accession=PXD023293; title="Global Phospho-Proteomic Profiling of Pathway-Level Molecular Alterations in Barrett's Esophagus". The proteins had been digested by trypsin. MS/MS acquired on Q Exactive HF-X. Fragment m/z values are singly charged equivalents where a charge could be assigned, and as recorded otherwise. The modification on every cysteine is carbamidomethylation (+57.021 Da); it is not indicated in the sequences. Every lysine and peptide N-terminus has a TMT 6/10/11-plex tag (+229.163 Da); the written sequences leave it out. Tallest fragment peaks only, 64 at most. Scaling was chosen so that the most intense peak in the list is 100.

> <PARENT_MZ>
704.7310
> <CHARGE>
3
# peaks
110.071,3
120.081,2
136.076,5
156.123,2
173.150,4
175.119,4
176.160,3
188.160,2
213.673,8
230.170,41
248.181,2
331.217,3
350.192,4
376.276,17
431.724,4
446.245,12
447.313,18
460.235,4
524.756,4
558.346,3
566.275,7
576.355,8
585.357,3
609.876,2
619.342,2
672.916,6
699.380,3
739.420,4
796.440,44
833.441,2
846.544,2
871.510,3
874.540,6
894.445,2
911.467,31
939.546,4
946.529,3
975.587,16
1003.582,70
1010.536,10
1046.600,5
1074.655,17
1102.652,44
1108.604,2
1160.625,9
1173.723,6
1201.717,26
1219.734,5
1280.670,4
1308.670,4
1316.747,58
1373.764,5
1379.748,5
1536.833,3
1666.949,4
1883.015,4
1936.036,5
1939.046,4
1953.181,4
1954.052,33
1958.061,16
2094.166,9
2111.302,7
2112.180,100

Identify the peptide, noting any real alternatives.
TDKAEVVN[Deamidated]GYEAK
Posterior probability: 0.99

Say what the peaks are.
136.08 imm Y
230.17 tag ion
331.22 b1
376.28 y1
446.25 b2
447.31 y2
558.35 y3-H2O
576.36 y3
739.42 y4
796.44 y5
833.44 b11++
846.54 a4
874.54 b4
894.45 y6-NH3
911.47 y6
975.59 a5
1003.58 b5
1010.54 y7
1074.66 a6
1102.65 b6
1173.72 a7
1201.72 b7
1316.75 b8
1373.76 b9
1536.83 b10
1666.95 y11
2112.18 precursor

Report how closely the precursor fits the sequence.
Error in ppm: -0.3 (calculated m/z 704.7312).

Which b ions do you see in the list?
b1, b2, b4, b5, b6, b7, b8, b9, b10 and b11.

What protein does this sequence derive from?
Ankyrin repeat domain-containing protein 13A (ANKRD13A, Q8IZ07), residues 255 to 267.

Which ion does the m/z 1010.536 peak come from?
Ion y7 is the peak at m/z 1010.536: the last 7 residues (VNGYEAK), charge 1+.